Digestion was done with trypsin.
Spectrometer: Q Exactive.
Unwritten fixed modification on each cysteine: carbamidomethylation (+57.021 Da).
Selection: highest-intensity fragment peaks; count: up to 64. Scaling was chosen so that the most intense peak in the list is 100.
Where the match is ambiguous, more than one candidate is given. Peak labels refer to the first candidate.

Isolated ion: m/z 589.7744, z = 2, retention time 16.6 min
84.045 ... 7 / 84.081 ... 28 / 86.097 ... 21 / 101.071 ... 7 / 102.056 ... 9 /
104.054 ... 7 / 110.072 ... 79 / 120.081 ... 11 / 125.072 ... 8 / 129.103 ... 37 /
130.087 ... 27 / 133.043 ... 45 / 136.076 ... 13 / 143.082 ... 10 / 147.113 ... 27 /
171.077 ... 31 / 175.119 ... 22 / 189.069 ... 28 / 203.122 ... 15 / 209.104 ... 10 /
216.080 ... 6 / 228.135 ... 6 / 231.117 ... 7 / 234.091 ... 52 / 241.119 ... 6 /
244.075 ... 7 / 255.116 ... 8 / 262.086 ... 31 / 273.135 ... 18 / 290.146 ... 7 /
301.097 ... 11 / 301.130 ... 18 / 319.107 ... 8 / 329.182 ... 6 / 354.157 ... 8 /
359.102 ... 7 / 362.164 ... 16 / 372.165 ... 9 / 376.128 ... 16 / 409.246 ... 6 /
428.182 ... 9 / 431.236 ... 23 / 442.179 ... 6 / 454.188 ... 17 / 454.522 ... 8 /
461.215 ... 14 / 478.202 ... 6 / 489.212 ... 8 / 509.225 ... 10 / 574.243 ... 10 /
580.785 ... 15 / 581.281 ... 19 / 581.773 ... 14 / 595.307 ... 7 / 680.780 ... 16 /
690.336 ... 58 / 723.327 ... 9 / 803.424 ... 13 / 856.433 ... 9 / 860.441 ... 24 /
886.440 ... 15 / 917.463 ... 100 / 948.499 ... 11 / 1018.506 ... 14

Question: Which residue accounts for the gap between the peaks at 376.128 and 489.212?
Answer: The difference is 113.084, which corresponds to leucine or isoleucine (L/I), residue mass 113.084.

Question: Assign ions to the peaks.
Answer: y1 +R 175.119; y4 +GAQ 431.236; y6 +VC 690.336; y7 +L 803.424; y8 +G 860.441; y9 +G 917.463; y10 +T 1018.506; b2 +CT 262.086; b3 +G 319.107; b4 +G 376.128; b5 +L 489.212; y5-NH3 574.243; b2-H2O 244.075; b3-H2O 301.097; a1 133.043; a2 234.091; a5 461.215; int(GGL) 228.135; int(TGGL) 329.182; Q-NH3 immonium 84.045; L/I immonium 86.097; Q immonium 101.071

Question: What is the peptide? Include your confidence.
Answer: CTGGLVCGAQR
Estimated confidence: confident
Also possible: none close

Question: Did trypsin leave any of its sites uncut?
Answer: It has none.